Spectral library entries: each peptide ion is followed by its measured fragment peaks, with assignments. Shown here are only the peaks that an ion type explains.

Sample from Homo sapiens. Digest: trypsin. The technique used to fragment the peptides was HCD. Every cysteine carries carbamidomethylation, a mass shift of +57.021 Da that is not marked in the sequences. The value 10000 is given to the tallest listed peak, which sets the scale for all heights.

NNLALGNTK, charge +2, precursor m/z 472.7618
<peaks>
129.1024[2673] <y1-H2O+>
130.0865[908] <y1-NH3+>
143.1179[327] <int(LG-CO)>
147.1131[905] <y1+>
171.1127[392] <int(LG)>
200.1393[336] <int(NL-CO)>
201.0990[291] <a2+>
212.0665[2671] <b2-NH3+>
216.0982[281] <int(NT)>
228.1338[239] <int(NL)>
229.0934[5874] <b2+>
230.1499[221] <y2-H2O+>
248.1606[840] <y2+>
325.1510[1628] <b3-NH3+>
342.1779[2791] <b3+>
362.2027[865] <y3+>
396.1875[529] <b4-NH3+>
402.2006[372] <y4-NH3+>
419.2235[3467] <y4+>
515.2853[256] <y5-NH3+>
532.3094[5630] <y5+>
603.3466[10000] <y6+>
716.4301[5151] <y7+>
</peaks>
Reliability: 99%

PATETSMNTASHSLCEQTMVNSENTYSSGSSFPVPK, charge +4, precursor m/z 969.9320
<peaks>
104.0531[573] <Imm-M>
120.0807[916] <Imm-F>
129.1019[720] <y1-H2O+>
136.0757[3137] <Imm-Y>
141.1021[1109] <a2+>
147.1130[954] <y1+>
169.0971[971] <b2+>
169.1343[938] <int(PV-CO)>
197.1279[253] <int(PV)>
202.0822[676] <int(NS)>
214.1189[285] <int(VN)>
216.0977[1090] <int(NT)>
226.1554[1218] <y2-H2O+>
231.0967[234] <int(TE)>
244.1658[10000] <y2+>
270.1438[698] <b3+>
331.1255[534] <int(NSE)>
361.1505[503] <int(SLC)>
399.1858[776] <b4+>
432.1710[274] <int(SENT)>
440.2867[3416] <y4+>
500.2341[715] <b5+>
587.3543[1167] <y5+>
674.3841[796] <y6+>
676.8268[248] <y13-H2O++>
761.4192[1073] <y7+>
794.8321[889] <b15++>
818.4424[2482] <y8+>
841.8813[285] <y16-H2O++>
859.3572[1027] <b16++>
905.4752[2532] <y9+>
914.8812[258] <b17-NH3++>
915.3738[705] <b9-H2O+>
923.3861[1595] <b17++>
964.9120[1982] <b18-H2O++>
965.4084[3164] <b18-NH3++>
973.9166[2244] <b18++>
986.4114[262] <b10-H2O+>
992.5053[5093] <y10+>
1030.4288[962] <b19-H2O++>
1030.9259[1361] <b19-NH3++>
1039.4314[554] <b19++>
1039.9386[1282] <b19++ isotope>
1079.9451[555] <b20-H2O++>
1088.9722[1333] <b20++>
1137.4712[231] <b21-NH3++>
1145.9817[560] <b21++>
1155.5704[2118] <y11+>
1256.6067[311] <y12+>
1311.0315[238] <b24++>
1311.5284[558] <b24++ isotope>
1352.5565[739] <b25-H2O++>
1370.6375[543] <y13+>
1371.6298[764] <y13+ isotope>
1428.6222[318] <b14+>
1588.6637[238] <b15+>
</peaks>
Reliability: 99%

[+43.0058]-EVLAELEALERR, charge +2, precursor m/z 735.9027
<peaks>
102.0561[468] <Imm-E>
112.0878[356] <Imm-R-NH3>
145.0616[403] <a1+>
157.1342[126] <int(LA-CO)>
158.0933[190] <y1-NH3+>
173.0564[2796] <b1+>
175.1197[3066] <y1+>
185.1296[299] <int(LA)>
185.1657[348] <int(VL-CO)>
201.0878[268] <int(AE)>
213.1611[249] <int(VL)>
215.1397[484] <int(EL-CO)>
243.1353[345] <int(EL)>
244.1300[368] <a2+>
272.1251[3516] <b2+>
284.1984[235] <int(VLA)>
313.2106[333] <y2-H2O+>
314.1722[291] <int(LAE)>
331.2216[2732] <y2+>
357.2144[233] <a3+>
385.2094[2291] <b3+>
399.2369[121] <int(LER)>
413.2389[226] <int(VLAE)>
443.2351[396] <y3-NH3+>
443.7612[1442] <y7++>
456.2480[1473] <b4+>
508.2855[261] <y8++>
543.8028[437] <y9++>
573.3483[207] <y4+>
585.2878[1038] <b5+>
600.3448[546] <y10++>
627.3593[741] <y5-NH3+>
644.3882[1052] <y5+>
649.8779[1867] <y11++>
698.3768[478] <b6+>
726.8972[395] <prec-H2O++>
727.3899[9427] <prec-NH3++>
727.8904[10000] <prec-NH3++ isotope>
756.4015[958] <y6-NH3+>
773.4313[384] <y6+>
827.4108[411] <b7+>
869.4865[783] <y7-NH3+>
886.5180[495] <y7+>
898.4548[379] <b8+>
998.5273[775] <y8-NH3+>
1011.5367[105] <b9+>
1015.5577[233] <y8+>
1069.5699[1185] <y9-NH3+>
1086.5951[533] <y9+>
1182.6484[417] <y10-NH3+>
1199.6746[203] <y10+>
1279.6503[228] <b11-NH3+>
1296.6873[442] <b11+>
</peaks>
Reliability: 99%

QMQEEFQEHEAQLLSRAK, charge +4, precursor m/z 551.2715
<peaks>
101.0714[4945] <a1+>
102.0554[4162] <Imm-E>
104.0531[1801] <Imm-M>
110.0718[2362] <Imm-H>
120.0810[8926] <Imm-F>
129.1024[6246] <y1-H2O+>
130.0863[2833] <y1-NH3+>
147.1129[5404] <y1+>
201.1230[2860] <y2-NH3+>
232.1115[1639] <a2+>
242.0943[1325] <b2-H2O+>
243.0796[2500] <b2-NH3+>
260.1068[1532] <b2+>
287.6873[1661] <y5++>
344.2278[1084] <y6++>
371.1377[2969] <b3-NH3+>
443.7755[969] <y8++>
461.2835[10000] <y4+>
519.6039[1869] <y13+++>
546.7681[5154] <prec-H2O++++>
547.0180[4191] <prec-NH3++++>
574.3673[8029] <y5+>
576.8292[2500] <y10++>
628.2332[1392] <b5-H2O+>
641.3481[2965] <y11++>
649.7596[1722] <b10-H2O++>
685.2739[2678] <b11-H2O++>
687.4543[3632] <y6+>
694.2852[2092] <b11++>
696.3645[1025] <y12-H2O++>
696.8697[2055] <y12-NH3++>
705.3806[1547] <y12++>
749.3057[5419] <b12-H2O++>
778.9149[1947] <y13++>
779.4130[2114] <y13++ isotope>
805.8433[1044] <b13-H2O++>
</peaks>
Reliability: 99%